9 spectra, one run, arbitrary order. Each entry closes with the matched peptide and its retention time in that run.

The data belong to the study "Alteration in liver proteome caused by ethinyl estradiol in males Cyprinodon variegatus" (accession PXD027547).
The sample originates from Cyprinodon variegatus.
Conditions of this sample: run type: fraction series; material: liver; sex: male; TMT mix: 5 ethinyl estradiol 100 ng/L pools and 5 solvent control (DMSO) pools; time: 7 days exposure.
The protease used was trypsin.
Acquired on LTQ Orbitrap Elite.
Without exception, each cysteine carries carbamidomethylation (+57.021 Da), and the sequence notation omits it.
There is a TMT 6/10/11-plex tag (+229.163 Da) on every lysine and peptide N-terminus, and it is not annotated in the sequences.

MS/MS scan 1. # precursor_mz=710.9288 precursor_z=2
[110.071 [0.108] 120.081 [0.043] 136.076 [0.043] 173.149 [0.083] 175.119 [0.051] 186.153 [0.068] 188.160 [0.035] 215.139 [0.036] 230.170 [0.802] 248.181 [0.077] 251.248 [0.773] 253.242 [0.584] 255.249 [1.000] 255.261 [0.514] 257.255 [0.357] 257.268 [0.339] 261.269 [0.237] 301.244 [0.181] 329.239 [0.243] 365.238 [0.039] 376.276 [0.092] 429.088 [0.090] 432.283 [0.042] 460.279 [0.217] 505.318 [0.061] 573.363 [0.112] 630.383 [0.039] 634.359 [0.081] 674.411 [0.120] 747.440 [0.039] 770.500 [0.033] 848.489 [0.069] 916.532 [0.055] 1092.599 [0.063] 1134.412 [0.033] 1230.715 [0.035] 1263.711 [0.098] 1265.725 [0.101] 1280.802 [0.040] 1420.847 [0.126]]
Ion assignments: 376.276 [y1 +K], 505.318 [y2 +E], 634.359 [y3 +E], 747.440 [y4 +L], 848.489 [y5 +T], 329.239 [b1 +V], 460.279 [b2 +M], 573.363 [b3 +I], 674.411 [b4 +T], 916.532 [b6 +LE], 301.244 [a1], 432.283 [a2], 1420.847 [precursor], 230.170 [tag ion]
Match: VMITLEEK (secure, 99%)
Recorded at 120.2 min

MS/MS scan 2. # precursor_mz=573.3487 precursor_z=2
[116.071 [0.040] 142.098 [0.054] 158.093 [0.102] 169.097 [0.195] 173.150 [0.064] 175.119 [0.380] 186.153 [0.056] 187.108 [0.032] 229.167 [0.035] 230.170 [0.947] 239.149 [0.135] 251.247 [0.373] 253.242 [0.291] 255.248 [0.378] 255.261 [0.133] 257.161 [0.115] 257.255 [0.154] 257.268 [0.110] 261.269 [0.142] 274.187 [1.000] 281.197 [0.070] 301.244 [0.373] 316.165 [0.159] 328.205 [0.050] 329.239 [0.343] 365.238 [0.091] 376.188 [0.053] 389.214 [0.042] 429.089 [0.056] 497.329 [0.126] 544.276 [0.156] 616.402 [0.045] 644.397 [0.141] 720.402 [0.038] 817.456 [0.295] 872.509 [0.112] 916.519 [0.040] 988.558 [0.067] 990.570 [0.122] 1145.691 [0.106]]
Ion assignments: 175.119 [y1 +R], 274.187 [y2 +V], 389.214 [y3 +D], 720.402 [y6 +AFL], 817.456 [y7 +P], 329.239 [b1 +V], 497.329 [b3 +PA], 644.397 [b4 +F], 872.509 [b6 +LD], 158.093 [y1-NH3], 257.161 [y2-NH3], 301.244 [a1], 616.402 [a4], 1145.691 [precursor], 169.097 [internal PA], 316.165 [internal PAF], 376.188 [internal FLD], 544.276 [internal PAFLD], 230.170 [tag ion]
Match: VPAFLDVR (secure, 99%)
Recorded at 129.1 min

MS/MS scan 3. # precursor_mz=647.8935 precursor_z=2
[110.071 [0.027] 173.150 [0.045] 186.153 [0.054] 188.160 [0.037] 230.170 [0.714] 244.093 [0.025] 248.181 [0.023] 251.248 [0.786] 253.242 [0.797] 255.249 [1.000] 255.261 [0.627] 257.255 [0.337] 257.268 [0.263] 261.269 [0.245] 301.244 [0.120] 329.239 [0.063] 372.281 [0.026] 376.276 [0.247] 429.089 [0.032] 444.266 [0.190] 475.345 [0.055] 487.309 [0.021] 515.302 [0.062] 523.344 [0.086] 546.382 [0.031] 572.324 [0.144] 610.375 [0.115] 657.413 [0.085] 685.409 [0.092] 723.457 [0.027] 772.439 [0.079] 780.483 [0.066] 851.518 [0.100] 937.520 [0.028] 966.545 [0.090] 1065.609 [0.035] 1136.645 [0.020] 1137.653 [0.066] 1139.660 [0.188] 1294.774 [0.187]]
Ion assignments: 376.276 [y1 +K], 523.344 [y2 +F], 610.375 [y3 +S], 723.457 [y4 +L], 780.483 [y5 +G], 851.518 [y6 +A], 966.545 [y7 +D], 329.239 [b1 +V], 444.266 [b2 +D], 515.302 [b3 +A], 572.324 [b4 +G], 685.409 [b5 +L], 772.439 [b6 +S], 301.244 [a1], 487.309 [a3], 657.413 [a5], 1294.774 [precursor], 244.093 [internal DAG], 230.170 [tag ion]
Match: VDAGLSFK (secure, 99%)
Recorded at 111.7 min

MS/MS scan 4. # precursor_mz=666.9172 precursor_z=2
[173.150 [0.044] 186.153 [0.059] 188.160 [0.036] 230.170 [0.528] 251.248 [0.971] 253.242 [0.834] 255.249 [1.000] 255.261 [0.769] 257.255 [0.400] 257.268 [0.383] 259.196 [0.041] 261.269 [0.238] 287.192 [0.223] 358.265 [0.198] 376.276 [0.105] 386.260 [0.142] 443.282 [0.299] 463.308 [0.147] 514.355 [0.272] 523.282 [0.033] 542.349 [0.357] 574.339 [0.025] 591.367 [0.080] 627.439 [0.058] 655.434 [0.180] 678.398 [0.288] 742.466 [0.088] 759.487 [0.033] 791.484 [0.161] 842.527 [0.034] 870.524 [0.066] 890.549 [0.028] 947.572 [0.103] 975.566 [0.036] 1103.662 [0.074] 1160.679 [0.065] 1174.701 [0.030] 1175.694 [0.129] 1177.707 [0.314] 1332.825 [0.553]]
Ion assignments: 376.276 [y1 +K], 463.308 [y2 +S], 591.367 [y3 +Q], 678.398 [y4 +S], 791.484 [y5 +I], 890.549 [y6 +V], 947.572 [y7 +G], 287.192 [b1 +G], 386.260 [b2 +V], 443.282 [b3 +G], 542.349 [b4 +V], 655.434 [b5 +I], 742.466 [b6 +S], 870.524 [b7 +Q], 574.339 [y3-NH3], 259.196 [a1], 358.265 [a2], 514.355 [a4], 627.439 [a5], 842.527 [a7], 1332.825 [precursor], 230.170 [tag ion]
Match: GVGVISQSK (secure, 99%)
Recorded at 79.3 min

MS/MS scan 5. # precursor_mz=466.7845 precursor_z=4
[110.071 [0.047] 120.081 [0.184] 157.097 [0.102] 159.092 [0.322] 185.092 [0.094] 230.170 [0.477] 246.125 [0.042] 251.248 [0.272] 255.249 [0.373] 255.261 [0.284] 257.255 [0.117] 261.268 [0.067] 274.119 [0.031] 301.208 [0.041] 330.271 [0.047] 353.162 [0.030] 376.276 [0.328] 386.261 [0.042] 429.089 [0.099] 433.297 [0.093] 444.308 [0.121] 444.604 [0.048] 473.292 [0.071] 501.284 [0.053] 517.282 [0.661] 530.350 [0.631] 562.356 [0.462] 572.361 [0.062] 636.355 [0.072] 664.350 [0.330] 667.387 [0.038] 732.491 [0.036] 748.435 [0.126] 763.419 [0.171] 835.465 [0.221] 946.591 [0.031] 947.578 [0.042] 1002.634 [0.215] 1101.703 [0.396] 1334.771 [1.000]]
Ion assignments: 376.276 [y1 +K], 433.297 [y2 +G], 530.350 [y3 +P], 444.308 [y4++ +K], 1002.634 [y5 +D], 1101.703 [y6 +V], 301.208 [b1 +A], 517.282 [b3 +TD], 664.350 [b4 +F], 763.419 [b5 +V], 1334.771 [b8 +VDK], 636.355 [a4], 473.292 [internal DK], 572.361 [internal VDK], 120.081 [imm(F)], 230.170 [tag ion]
Match: ATDFVVDKPGK (secure, 99%)
Recorded at 96.1 min

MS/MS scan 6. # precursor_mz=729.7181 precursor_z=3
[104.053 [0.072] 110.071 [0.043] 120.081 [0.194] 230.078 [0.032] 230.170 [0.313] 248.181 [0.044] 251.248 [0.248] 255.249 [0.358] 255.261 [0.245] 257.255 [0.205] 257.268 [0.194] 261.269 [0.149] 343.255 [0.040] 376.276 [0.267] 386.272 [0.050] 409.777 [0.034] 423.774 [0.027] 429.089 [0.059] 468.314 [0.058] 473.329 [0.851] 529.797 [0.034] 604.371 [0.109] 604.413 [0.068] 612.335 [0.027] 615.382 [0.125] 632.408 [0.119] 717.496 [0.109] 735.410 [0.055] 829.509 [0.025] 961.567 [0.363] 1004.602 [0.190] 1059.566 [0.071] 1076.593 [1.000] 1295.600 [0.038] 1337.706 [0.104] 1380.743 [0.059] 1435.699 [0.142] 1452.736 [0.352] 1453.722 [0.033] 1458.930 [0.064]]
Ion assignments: 376.276 [y1 +K], 473.329 [y2 +P], 604.371 [y3 +M], 735.410 [y4 +M], 386.272 [b1 +R], 632.408 [b3 +VF], 423.774 [b5++ +IT], 961.567 [b6 +D], 1076.593 [b7 +D], 612.335 [b8++ +F], 1337.706 [b9 +N], 1452.736 [b10 +D], 468.314 [b2-NH3], 615.382 [b3-NH3], 829.509 [b5-NH3], 1059.566 [b7-NH3], 529.797 [b7-H2O++], 1435.699 [b10-NH3], 604.413 [a3], 230.078 [internal ND], 104.053 [imm(M)], 120.081 [imm(F)], 230.170 [tag ion]
Match: RVFITDDFNDMMPK (secure, 99%)
Recorded at 134.8 min

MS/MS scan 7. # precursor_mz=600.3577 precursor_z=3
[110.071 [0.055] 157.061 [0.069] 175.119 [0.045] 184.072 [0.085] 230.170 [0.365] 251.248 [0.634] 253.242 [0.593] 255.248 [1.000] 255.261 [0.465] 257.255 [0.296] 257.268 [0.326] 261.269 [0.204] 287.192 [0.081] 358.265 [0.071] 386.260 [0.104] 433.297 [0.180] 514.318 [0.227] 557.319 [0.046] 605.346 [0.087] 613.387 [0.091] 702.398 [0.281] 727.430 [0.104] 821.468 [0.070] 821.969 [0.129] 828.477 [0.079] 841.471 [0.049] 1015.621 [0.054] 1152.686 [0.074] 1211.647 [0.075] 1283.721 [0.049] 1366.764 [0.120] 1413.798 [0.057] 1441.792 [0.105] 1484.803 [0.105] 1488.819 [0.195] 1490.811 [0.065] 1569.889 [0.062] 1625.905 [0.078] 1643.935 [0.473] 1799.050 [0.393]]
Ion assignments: 433.297 [y2 +GK], 605.346 [y4 +GD], 702.398 [y5 +P], 1413.798 [y11], 287.192 [b1 +G], 386.260 [b2 +V], 514.318 [b3 +Q], 613.387 [b4 +V], 727.430 [b5 +N], 828.477 [b6 +T], 1366.764 [b11], 841.471 [y6-NH3], 358.265 [a2], 1799.050 [precursor], 230.170 [tag ion]
Match: GVQVNTLRPGDGK (secure, 99%)
Recorded at 74.7 min

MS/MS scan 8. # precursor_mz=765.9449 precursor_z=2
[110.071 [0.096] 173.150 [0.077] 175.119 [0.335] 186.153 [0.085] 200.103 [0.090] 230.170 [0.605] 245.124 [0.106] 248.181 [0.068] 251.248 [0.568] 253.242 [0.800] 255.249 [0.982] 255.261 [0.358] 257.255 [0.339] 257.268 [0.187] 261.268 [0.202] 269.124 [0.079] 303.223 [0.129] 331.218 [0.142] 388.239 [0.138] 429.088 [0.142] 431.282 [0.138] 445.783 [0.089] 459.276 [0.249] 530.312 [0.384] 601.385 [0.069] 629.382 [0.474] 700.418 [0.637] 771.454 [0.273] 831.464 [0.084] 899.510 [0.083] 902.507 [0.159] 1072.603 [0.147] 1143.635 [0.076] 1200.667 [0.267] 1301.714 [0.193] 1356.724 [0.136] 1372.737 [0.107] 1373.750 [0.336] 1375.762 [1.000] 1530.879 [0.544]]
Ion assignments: 175.119 [y1 +R], 831.464 [y8], 902.507 [y9 +A], 1072.603 [y11 +AV], 1143.635 [y12 +A], 1200.667 [y13 +G], 331.218 [b1 +T], 388.239 [b2 +G], 459.276 [b3 +A], 530.312 [b4 +A], 629.382 [b5 +V], 700.418 [b6 +A], 771.454 [b7 +A], 899.510 [b8 +Q], 245.124 [y2-NH3], 303.223 [a1], 431.282 [a3], 601.385 [a5], 1530.879 [precursor], 200.103 [internal GAA], 230.170 [tag ion]
Match: TGAAVAAQSAVLSR (secure, 99%)
Recorded at 85.8 min

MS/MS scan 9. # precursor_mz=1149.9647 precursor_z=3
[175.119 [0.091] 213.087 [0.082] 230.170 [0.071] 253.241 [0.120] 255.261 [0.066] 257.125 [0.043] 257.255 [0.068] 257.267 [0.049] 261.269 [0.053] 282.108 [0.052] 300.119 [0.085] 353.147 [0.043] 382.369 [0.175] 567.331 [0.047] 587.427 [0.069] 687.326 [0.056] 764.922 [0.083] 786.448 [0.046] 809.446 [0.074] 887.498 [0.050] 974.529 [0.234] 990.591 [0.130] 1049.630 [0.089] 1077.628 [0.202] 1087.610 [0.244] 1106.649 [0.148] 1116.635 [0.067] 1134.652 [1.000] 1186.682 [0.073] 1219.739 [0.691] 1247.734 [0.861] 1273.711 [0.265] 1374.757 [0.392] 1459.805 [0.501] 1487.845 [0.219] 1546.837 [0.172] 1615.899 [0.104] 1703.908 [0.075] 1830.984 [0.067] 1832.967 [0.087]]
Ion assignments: 175.119 [y1 +R], 786.448 [y6], 887.498 [y7 +T], 974.529 [y8 +S], 1087.610 [y9 +I], 1186.682 [y10 +V], 1273.711 [y11 +S], 1374.757 [y12 +T], 1487.845 [y13 +L], 1615.899 [y14 +Q], 1830.984 [y16 +SQ], 587.427 [b1 +K], 990.591 [b6], 1077.628 [b7 +S], 1134.652 [b8 +G], 1247.734 [b9 +L], 1459.805 [b11 +PD], 1546.837 [b12 +S], 809.446 [b13++ +A], 1832.967 [b15 +SQ], 1116.635 [b8-H2O], 764.922 [b12-H2O++], 1049.630 [a7], 1106.649 [a8], 1219.739 [a9], 213.087 [internal PD], 257.125 [internal QQ], 282.108 [internal PDS-H2O], 300.119 [internal PDS], 230.170 [tag ion]
Match: KGTSTGSGLPDSASQQLTSVISTQQELLR (secure, 99%)
Recorded at 139.8 min